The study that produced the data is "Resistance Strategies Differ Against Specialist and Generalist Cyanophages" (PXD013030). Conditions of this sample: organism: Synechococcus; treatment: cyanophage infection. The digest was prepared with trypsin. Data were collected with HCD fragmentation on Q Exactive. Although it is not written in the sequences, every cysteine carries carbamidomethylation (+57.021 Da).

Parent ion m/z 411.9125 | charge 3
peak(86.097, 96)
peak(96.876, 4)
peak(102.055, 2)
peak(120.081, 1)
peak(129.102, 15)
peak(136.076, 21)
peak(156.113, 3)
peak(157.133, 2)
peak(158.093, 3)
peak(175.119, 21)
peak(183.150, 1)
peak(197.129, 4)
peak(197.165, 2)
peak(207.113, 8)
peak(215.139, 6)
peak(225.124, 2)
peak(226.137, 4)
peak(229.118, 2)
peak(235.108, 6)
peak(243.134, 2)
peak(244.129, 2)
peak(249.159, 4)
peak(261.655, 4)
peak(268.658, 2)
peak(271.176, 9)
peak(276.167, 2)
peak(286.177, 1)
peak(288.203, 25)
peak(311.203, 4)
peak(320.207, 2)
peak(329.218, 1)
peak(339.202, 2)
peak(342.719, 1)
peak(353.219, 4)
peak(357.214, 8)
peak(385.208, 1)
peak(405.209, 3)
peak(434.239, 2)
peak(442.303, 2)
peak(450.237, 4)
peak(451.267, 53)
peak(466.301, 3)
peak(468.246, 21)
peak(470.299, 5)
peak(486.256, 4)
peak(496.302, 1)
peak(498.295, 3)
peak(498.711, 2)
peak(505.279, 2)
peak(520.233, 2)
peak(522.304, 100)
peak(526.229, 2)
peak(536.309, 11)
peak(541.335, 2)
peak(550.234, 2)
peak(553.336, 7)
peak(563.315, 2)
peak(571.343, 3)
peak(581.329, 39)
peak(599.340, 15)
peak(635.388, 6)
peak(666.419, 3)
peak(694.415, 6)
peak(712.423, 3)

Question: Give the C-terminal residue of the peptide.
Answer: R = arginine.

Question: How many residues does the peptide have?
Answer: Residue count: 10.

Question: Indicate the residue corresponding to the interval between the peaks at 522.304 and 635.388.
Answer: Spacing 113.084 -> leucine or isoleucine (L/I), residue mass 113.084.

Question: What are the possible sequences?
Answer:
  EIKDLLAYLR (confidence 0.99)

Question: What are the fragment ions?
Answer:
* 175.119 = y1
* 288.203 = y2
* 451.267 = y3
* 226.137 = y3²⁺
* 522.304 = y4
* 261.655 = y4²⁺
* 635.388 = y5
* 496.302 = y8²⁺
* 243.134 = b2
* 486.256 = b4
* 599.340 = b5
* 712.423 = b6
* 158.093 = y1-NH3
* 271.176 = y2-NH3
* 434.239 = y3-NH3
* 505.279 = y4-NH3
* 225.124 = b2-H2O
* 353.219 = b3-H2O
* 468.246 = b4-H2O
* 581.329 = b5-H2O
* 694.415 = b6-H2O
* 102.055 = a1
* 215.139 = a2
* 571.343 = a5
* 207.113 = internal AY-CO
* 229.118 = internal DL
* 235.108 = internal AY
* 244.129 = internal KD
* 357.214 = internal IKD
* 470.299 = internal IKDL
* 86.097 = imm(L/I)
* 136.076 = imm(Y)

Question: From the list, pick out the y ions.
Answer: y1, y2, y3, y4, y5 and y8.